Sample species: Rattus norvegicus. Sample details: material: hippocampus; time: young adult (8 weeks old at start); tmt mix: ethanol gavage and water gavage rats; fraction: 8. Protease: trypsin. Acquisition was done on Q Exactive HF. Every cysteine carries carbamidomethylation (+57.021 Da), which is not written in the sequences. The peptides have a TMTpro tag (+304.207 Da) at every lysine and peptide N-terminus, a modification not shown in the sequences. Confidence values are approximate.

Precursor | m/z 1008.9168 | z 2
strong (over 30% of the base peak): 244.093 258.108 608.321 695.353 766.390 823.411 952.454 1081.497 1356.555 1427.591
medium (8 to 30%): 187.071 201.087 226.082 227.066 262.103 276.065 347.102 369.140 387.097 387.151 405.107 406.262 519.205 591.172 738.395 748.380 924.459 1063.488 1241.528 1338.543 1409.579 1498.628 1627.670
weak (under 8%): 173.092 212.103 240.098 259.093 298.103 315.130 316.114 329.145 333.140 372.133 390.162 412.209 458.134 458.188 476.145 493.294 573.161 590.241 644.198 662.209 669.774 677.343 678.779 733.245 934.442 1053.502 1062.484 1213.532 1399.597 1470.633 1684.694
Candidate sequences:
1) TSDSAGEECDAAEGAEN - 99%
PTMs: only the fixed ones
Elemental formula: C71[13C]7H122N20[15N]2O38S
Precursor mass error: +0.2 ppm
Share of listed intensity explained: 89%
Backbone bonds with an ion: 15 of 16
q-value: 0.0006
Source protein: 14-3-3 protein theta (Ywhaq, P68255)
Residues: 229-245
Cleavage: one end was not made by the enzyme
Residues the ladder does not order: E16-N17
Annotation: 262.103 (y2 +EN) | 333.140 (y3 +A) | 390.162 (y4 +G) | 519.205 (y5 +E) | 590.241 (y6 +A) | 406.262 (b1 +T) | 493.294 (b2 +S) | 608.321 (b3 +D) | 695.353 (b4 +S) | 766.390 (b5 +A) | 823.411 (b6 +G) | 952.454 (b7 +E) | 1081.497 (b8 +E) | 1241.528 (b9 +C) | 1356.555 (b10 +D) | 1427.591 (b11 +A) | 1498.628 (b12 +A) | 1627.670 (b13 +E) | 1684.694 (b14 +G) | 244.093 (y2-H2O) | 315.130 (y3-H2O) | 316.114 (y3-NH3) | 677.343 (b4-H2O) | 748.380 (b5-H2O) | 934.442 (b7-H2O) | 1063.488 (b8-H2O) | 1338.543 (b10-H2O) | 1409.579 (b11-H2O) | 738.395 (a5) | 924.459 (a7) | 1053.502 (a8) | 1213.532 (a9) | 1399.597 (a11) | 1470.633 (a12) | 173.092 (internal AE-CO) | 187.071 (internal GE) | 201.087 (internal AE) | 240.098 (internal AGE-H2O) | 258.108 (internal AGE) | 259.093 (internal EE) | 276.065 (internal CD) | 329.145 (internal AAEG) | 347.102 (internal CDA) | 387.097 (internal ECD-H2O) | 387.151 (internal AGEE) | 405.107 (internal ECD) | 476.145 (internal GEEC)